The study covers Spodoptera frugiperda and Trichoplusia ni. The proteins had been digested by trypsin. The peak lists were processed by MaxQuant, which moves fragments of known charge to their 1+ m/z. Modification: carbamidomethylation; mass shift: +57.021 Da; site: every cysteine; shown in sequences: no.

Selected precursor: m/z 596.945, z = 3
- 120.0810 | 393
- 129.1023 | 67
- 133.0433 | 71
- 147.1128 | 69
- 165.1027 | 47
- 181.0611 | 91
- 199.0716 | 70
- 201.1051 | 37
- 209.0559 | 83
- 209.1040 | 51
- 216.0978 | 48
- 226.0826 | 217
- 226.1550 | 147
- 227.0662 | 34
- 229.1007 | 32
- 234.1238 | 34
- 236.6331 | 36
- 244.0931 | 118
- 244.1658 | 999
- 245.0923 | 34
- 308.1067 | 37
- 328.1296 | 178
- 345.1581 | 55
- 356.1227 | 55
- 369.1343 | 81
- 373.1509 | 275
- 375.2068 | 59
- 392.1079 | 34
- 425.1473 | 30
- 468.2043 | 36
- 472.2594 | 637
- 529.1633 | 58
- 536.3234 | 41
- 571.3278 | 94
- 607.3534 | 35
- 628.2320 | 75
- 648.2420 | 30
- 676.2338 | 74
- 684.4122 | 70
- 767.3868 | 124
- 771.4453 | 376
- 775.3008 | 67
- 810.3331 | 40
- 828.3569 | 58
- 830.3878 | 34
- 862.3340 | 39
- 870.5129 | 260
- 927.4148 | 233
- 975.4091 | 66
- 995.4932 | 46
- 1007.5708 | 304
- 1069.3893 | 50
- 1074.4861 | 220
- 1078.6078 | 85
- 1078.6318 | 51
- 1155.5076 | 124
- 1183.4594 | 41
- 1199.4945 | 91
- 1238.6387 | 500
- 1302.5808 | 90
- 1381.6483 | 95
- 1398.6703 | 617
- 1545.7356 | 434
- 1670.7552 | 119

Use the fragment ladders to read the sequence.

The 3+ precursor ion, m/z 596.945, has neutral mass 1787.813 Da.

y series from the C-terminal end, starting value H2O + H+ (19.018):
y1 147.1128: +128.0950 = K
y2 244.1658: +97.0530 = P
y3 375.2068: +131.0410 = M
y4 472.2594: +97.0526 = P
y5 571.3278: +99.0684 = V
y6 684.4122: +113.0844 = L/I
y7 771.4453: +87.0331 = S
y8 870.5129: +99.0676 = V
y9 1007.5708: +137.0579 = H
y10 1078.6078: +71.0370 = A
y11 1238.6387: +160.0309 = C(+57.02)
y12 1398.6703: +160.0316 = C(+57.02)
y13 1545.7356: +147.0653 = F
MH+ exceeds the last y ion by 243.08, corresponding to possibly D + Q, or E + N, or G + W (order not shown)

Putting the steps together: <gap 243.08>FCCAHVSLVPMPK. This is not a full sequence. I and L are not distinguished.

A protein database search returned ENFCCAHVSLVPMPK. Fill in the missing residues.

Gap 243.08 -> EN (243.086)
Its calculated mass is 1787.816 Da, and the precursor gives 1787.813.

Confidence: very high, 99%
Explained peaks:
- 147.1128: y1
- 244.1658: y2
- 375.2068: y3
- 472.2594: y4
- 236.6331: y4++
- 571.3278: y5
- 684.4122: y6
- 771.4453: y7
- 870.5129: y8
- 1007.5708: y9
- 1078.6078: y10
- 1238.6387: y11
- 1398.6703: y12
- 1545.7356: y13
- 830.3878: y14++
- 244.0931: b2
- 129.1023: y1-H2O
- 226.1550: y2-H2O
- 1381.6483: y12-NH3
- 226.0826: b2-H2O
- 227.0662: b2-NH3
- 373.1509: b3-H2O
- 216.0978: a2
- 201.1051: int(PM-CO)
- 209.1040: int(AH)
- 229.1007: int(PM)
- 308.1067: int(FC)
- 369.1343: int(CAH)
- 392.1079: int(CCA)
- 468.2043: int(CAHV)
- 529.1633: int(CCAH)
- 120.0810: F immonium
- 133.0433: C(cam) immonium